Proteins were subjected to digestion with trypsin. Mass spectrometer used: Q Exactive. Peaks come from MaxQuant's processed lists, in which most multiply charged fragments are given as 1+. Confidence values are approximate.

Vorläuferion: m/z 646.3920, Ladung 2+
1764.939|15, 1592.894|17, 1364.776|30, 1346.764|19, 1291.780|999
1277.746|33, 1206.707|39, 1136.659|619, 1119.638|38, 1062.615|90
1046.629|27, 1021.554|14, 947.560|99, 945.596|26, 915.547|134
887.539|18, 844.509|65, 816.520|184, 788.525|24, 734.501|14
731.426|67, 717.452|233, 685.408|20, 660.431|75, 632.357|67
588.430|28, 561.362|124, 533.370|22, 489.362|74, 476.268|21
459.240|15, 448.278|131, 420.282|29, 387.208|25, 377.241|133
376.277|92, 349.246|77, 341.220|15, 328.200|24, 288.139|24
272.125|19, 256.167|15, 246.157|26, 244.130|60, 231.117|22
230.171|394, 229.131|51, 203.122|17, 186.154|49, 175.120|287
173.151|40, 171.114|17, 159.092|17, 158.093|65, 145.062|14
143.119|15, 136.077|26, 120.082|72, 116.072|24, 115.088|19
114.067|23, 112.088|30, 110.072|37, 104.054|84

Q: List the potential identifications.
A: [TMT6plex]-FALVGVMVAR - confident, 99%

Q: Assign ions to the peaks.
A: imm M = 104.054; imm R-17 = 112.088; imm F = 120.082; int(VA-28) = 143.119; y1-17 = 158.093; int(VA) = 171.114; y1 = 175.120; int(VM-28) = 203.122; y2-17 = 229.131; cleaved tag = 230.171; int(VM) = 231.117; y2 = 246.157; int(VGV) = 256.167; int(GVM) = 288.139; y3-17 = 328.200; int(ALVG) = 341.220; a1 = 349.246; b1 = 377.241; int(VGVM) = 387.208; a2 = 420.282; b2 = 448.278; y4-17 = 459.240; y4 = 476.268; a3 = 533.370; b3 = 561.362; y6 = 632.357; b4 = 660.431; b5 = 717.452; y7 = 731.426; a6 = 788.525; b6 = 816.520; y8 = 844.509; y9 = 915.547; b7 = 947.560; b8 = 1046.629; parent = 1291.780

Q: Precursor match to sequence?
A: Theoretical m/z 646.3915; mass error +0.7 ppm.